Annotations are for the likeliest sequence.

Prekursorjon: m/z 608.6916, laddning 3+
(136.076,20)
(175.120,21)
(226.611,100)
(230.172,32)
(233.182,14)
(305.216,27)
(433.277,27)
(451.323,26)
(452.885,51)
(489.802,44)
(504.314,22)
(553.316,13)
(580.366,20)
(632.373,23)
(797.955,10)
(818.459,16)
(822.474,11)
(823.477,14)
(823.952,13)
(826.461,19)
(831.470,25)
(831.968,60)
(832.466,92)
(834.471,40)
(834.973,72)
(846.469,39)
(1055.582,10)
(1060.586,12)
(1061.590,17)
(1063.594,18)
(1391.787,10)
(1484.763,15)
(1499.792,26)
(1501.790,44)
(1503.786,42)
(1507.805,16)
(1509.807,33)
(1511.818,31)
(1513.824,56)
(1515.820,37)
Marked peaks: 451.32 is y1; 580.37 is y2; 489.80 is y5(2+); 1391.79 is y9; 433.28 is b1; 504.31 is b2; 632.37 is b3; 846.47 is b5; 305.22 is intact tag
Candidates:
- [TMTpro]-QAQVDLEREK[TMTpro]	very high
Modifications: a TMTpro tag on the N-terminus and a TMTpro tag on K10 | Chemical formula: C66[13C]14H136N18[15N]4O25 | Error: +7.2 ppm | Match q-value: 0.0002 | Taxon: Mus musculus | Measured neutral mass: 1823.053 Da | Stretches of unproven order: V4-D5, L6-R8

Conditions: The material is from Mus musculus. Sample details: run type: fraction series; material: neocortex; fraction: basic pH fraction 54. Enzyme: trypsin. Acquired on Orbitrap Exploris 480 with HCD.